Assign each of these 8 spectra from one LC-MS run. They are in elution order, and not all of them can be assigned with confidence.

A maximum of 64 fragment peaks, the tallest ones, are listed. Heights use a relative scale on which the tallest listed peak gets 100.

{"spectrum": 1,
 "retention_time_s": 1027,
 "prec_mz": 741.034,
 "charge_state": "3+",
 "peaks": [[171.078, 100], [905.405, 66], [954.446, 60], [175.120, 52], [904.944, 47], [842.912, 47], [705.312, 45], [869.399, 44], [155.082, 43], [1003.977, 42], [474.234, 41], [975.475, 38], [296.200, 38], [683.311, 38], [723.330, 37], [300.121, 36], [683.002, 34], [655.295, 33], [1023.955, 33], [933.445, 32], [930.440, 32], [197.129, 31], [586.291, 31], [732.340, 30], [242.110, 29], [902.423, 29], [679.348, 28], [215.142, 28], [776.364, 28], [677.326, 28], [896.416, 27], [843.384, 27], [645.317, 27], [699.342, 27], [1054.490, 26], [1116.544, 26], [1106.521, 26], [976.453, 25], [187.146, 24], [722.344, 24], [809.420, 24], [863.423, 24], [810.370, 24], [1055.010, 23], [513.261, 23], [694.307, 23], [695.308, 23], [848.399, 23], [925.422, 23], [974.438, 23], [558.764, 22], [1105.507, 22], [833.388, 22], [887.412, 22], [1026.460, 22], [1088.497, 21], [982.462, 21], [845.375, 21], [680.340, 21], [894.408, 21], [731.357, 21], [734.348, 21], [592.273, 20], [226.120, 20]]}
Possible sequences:
1. ITVVAGEHNIEETEH[Carbamidomethyl]TEQK [0.30]
2. none of these [0.70]
Marked peaks: {"699.342": "y5", "776.364": "y12(2+)", "869.399": "y14(2+)", "954.446": "y16(2+)", "1003.977": "y17(2+)", "1054.490": "y18(2+)", "215.142": "b2", "810.370": "y6-H2O", "197.129": "b2-H2O", "296.200": "b3-H2O", "187.146": "a2"}

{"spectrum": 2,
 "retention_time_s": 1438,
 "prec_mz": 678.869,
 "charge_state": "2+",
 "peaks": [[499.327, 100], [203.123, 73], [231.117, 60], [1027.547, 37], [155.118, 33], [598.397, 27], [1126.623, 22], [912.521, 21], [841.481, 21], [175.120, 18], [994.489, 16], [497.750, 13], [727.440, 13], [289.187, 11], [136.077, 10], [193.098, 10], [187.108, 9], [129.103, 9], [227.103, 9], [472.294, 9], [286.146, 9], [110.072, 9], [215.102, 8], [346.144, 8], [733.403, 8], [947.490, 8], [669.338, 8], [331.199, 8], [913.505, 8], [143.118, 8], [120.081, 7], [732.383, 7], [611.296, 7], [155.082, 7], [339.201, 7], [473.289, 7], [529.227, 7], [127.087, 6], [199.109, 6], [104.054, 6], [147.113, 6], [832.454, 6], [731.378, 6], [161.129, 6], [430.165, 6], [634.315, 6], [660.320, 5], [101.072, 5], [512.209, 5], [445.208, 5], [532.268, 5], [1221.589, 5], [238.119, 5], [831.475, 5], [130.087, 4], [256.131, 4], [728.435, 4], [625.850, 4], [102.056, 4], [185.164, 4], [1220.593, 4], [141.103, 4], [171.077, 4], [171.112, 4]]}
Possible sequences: unassigned

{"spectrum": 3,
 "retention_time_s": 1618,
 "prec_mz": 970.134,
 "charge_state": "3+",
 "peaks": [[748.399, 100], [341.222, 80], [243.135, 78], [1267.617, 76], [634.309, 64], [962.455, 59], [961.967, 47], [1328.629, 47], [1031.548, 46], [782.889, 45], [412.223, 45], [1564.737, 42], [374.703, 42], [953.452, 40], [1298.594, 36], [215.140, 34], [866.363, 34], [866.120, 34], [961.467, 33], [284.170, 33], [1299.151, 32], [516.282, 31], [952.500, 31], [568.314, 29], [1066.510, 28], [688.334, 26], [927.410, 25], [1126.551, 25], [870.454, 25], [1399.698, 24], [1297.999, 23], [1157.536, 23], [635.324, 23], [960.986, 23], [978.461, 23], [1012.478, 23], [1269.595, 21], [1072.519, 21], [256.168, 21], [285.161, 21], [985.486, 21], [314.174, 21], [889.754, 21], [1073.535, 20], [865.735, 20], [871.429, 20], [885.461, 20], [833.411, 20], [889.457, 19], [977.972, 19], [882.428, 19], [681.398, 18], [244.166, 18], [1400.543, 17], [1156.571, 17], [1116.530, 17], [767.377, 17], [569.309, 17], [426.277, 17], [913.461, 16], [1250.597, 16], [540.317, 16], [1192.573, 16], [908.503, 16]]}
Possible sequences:
1. LEAPDADELPK[Methyl]GEFDPGQDTYQHPPK [0.20]
2. LEAPDADELPKGE[Methyl]FDPGQDTYQHPPK [0.10]
3. LEAPDADELPKGEFD[Methyl]PGQDTYQHPPK [0.05]
4. none of these [0.65]
Same sequence; the site is what is uncertain.
Marked peaks (first sequence): {"244.166": "y2", "341.222": "y3", "870.454": "y7", "985.486": "y8", "1267.617": "y11", "634.309": "y11(2+)", "977.972": "y17(2+)", "1156.571": "y20(2+)", "243.135": "b2", "314.174": "b3", "962.455": "b18(2+)", "1250.597": "y11-NH3", "953.452": "b18-H2O(2+)", "215.140": "a2", "688.334": "int PK[Methyl]GEFD"}

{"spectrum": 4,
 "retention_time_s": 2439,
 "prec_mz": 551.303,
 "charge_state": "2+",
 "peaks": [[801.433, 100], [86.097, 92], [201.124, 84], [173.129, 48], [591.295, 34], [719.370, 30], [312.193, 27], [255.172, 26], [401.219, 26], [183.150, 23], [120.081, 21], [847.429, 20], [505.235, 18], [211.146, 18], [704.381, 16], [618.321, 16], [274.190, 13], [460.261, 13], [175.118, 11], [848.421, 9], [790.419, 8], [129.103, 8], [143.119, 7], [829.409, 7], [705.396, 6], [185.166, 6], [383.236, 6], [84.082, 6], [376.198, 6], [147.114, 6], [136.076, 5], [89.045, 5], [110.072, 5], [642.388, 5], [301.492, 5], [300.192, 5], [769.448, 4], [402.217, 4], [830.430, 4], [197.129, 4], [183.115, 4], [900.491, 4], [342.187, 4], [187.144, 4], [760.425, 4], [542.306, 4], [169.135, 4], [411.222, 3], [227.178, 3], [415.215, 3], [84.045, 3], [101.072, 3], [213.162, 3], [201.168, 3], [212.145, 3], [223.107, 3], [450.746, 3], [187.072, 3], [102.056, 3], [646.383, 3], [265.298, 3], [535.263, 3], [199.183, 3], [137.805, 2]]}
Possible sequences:
1. [Formyl]-ILGATIENSR [0.85]
2. none of these [0.15]
Modified residues: formylation on the N-terminus
Formula: C46H80N14O17
Cleavages seen: 7 of 9
Marked peaks: {"175.118": "y1", "376.198": "y3", "505.235": "y4", "618.321": "y5", "719.370": "y6", "790.419": "y7", "847.429": "y8", "255.172": "b2", "312.193": "b3", "383.236": "b4", "829.409": "y8-H2O", "415.215": "y8-H2O(2+)", "227.178": "a2", "84.045": "E-H2O immonium", "86.097": "L/I immonium", "102.056": "E immonium"}

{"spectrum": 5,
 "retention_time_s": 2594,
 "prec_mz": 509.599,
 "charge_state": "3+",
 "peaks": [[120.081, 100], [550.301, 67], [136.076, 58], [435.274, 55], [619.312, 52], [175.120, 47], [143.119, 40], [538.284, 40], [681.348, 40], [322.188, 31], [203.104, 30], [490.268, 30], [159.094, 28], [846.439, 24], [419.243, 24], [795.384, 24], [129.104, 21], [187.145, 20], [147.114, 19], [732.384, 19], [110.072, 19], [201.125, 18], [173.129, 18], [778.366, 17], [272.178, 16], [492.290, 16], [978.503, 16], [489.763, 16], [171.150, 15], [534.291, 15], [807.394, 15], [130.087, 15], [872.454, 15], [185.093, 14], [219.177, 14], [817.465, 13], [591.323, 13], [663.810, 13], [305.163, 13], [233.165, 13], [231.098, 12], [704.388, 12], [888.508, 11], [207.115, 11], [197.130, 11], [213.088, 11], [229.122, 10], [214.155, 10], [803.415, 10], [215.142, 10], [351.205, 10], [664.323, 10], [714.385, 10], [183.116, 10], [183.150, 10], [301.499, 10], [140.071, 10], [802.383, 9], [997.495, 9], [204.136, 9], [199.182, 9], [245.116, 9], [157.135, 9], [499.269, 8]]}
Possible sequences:
1. AK[Methyl]FEELNMDLFR [0.85]
2. none of these [0.15]
Modified residues: methylation on K2
Formula: C69H107N17O20S
Cleavages seen: 9 of 11
Marked peaks: {"175.120": "y1", "322.188": "y2", "435.274": "y3", "550.301": "y4", "681.348": "y5", "795.384": "y6", "214.155": "b2", "490.268": "b4", "619.312": "b5", "846.439": "b7", "305.163": "y2-NH3", "778.366": "y6-NH3", "197.130": "b2-NH3", "714.385": "b6-H2O", "120.081": "F immonium"}

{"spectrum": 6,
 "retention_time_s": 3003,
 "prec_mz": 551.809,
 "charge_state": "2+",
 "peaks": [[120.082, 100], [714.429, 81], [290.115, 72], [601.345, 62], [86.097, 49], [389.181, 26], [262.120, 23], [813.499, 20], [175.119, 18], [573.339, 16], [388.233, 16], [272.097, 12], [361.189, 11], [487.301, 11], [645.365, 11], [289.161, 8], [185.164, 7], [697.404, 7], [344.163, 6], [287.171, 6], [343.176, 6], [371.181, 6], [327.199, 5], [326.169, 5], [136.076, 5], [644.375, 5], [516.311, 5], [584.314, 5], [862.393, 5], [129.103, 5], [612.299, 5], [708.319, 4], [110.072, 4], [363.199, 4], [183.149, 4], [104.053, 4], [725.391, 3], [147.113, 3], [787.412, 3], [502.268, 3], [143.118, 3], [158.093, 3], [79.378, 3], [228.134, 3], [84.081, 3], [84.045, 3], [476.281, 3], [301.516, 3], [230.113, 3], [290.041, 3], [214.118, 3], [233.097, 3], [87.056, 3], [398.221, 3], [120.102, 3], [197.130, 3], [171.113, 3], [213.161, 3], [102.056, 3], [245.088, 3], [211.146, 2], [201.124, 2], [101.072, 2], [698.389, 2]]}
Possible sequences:
1. [Formyl]-NFVINVVNR [0.90]
Modified residues: formylation on the N-terminus
Formula: C49H79N15O14
Cleavages seen: 7 of 8
Marked peaks: {"175.119": "y1", "289.161": "y2", "388.233": "y3", "487.301": "y4", "601.345": "y5", "714.429": "y6", "813.499": "y7", "290.115": "b2", "389.181": "b3", "502.268": "b4", "158.093": "y1-NH3", "584.314": "y5-NH3", "697.404": "y6-NH3", "262.120": "a2", "361.189": "a3", "185.164": "int VI-CO", "213.161": "int VI", "214.118": "int NV", "228.134": "int IN", "86.097": "L/I immonium", "87.056": "N immonium", "120.082": "F immonium"}

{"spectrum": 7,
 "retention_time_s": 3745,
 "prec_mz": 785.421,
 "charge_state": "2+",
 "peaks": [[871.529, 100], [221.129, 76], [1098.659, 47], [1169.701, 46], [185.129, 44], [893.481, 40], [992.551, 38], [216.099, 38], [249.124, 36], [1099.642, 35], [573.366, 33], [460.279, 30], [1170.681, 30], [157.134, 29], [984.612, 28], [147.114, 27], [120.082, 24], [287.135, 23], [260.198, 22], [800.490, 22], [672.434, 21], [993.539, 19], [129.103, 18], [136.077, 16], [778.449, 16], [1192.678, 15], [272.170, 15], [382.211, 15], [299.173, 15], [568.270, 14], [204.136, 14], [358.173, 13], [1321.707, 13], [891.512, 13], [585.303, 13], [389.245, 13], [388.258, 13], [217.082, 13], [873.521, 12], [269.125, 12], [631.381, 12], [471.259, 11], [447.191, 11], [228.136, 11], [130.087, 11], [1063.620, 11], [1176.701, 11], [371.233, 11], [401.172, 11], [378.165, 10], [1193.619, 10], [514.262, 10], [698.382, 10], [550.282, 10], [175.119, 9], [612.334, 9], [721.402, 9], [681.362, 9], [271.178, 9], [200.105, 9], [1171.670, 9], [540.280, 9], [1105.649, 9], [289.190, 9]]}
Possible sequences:
1. TFESLVDFSK[Formyl]ALGK [0.90]
Modified residues: formylation on K10
Formula: C72H112N16O23
Cleavages seen: 9 of 13
Marked peaks: {"147.114": "y1", "204.136": "y2", "388.258": "y4", "631.381": "y6", "778.449": "y7", "893.481": "y8", "992.551": "y9", "1192.678": "y11", "1321.707": "y12", "249.124": "b2", "378.165": "b3", "129.103": "y1-H2O", "130.087": "y1-NH3", "371.233": "y4-NH3", "447.191": "b4-H2O", "221.129": "a2", "120.082": "F immonium"}

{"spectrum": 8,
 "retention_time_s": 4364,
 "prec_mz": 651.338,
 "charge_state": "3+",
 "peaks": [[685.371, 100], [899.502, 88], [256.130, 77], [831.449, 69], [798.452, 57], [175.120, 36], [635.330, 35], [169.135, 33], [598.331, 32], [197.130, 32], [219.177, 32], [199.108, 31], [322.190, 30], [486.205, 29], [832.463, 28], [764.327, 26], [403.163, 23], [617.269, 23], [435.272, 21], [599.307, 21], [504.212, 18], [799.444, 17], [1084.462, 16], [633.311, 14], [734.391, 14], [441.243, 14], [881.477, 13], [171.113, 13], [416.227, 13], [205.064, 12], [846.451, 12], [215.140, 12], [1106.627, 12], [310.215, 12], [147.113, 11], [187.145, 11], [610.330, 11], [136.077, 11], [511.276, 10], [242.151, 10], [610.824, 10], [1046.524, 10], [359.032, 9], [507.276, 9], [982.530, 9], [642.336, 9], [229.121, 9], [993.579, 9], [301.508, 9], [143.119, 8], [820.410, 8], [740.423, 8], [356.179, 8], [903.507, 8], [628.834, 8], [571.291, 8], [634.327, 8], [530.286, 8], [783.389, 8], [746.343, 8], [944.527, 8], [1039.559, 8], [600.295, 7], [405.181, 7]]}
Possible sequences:
1. [Formyl]-LAM[Oxidation]QEFMILPVGAANFR [0.85]
2. none of these [0.15]
Modified residues: formylation on the N-terminus and oxidation on M3
Formula: C88H138N22O24S2
Cleavages seen: 9 of 16
Marked peaks: {"175.120": "y1", "322.190": "y2", "507.276": "y4", "635.330": "y6", "734.391": "y7", "831.449": "y8", "416.227": "y8(2+)", "944.527": "y9", "617.269": "b5", "764.327": "b6", "310.215": "int LPV", "405.181": "int QEF"}

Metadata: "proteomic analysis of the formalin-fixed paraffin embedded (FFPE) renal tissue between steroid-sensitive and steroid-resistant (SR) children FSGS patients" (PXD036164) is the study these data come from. Taxonomy: Homo sapiens. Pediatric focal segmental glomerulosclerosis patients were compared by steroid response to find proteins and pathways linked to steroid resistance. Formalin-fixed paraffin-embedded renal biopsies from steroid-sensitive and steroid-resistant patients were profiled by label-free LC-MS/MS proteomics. FFPE sections deparaffinized (xylene, ethanol series), lysed/reduced/alkylated at 99°C, trypsin digested, C18 desalted; EASY-nLC 1200 C18 75 min gradient on Q Exactive HF-X, DDA, HCD. Experimental condition: material: kidney biopsy, formalin-fixed paraffin-embedded; clinical group: focal segmental glomerulosclerosis (children). Proteins were proteolysed with trypsin. Fragmentation by HCD.